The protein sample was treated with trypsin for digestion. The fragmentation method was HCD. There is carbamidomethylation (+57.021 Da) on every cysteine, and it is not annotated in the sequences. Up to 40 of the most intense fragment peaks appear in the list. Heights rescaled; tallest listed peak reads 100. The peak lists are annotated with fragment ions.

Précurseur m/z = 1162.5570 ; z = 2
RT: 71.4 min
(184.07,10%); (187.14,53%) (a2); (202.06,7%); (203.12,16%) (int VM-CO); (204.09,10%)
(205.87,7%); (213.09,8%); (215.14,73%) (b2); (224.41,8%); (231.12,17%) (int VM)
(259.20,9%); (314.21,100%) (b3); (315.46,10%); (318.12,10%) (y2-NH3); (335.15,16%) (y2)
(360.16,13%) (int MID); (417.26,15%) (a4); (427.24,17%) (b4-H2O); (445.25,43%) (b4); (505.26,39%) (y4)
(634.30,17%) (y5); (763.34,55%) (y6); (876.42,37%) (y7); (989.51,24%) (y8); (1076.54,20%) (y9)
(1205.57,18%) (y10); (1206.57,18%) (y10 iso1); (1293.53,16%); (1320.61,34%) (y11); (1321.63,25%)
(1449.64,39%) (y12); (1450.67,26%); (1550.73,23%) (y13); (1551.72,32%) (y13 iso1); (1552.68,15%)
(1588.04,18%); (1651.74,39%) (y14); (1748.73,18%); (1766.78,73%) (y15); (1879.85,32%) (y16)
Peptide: TIVMIDTTEDESLIEEGLCR 0.99
Calculated mass: 2323.0923 Da
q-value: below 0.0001
Measured neutral mass: 2323.099 Da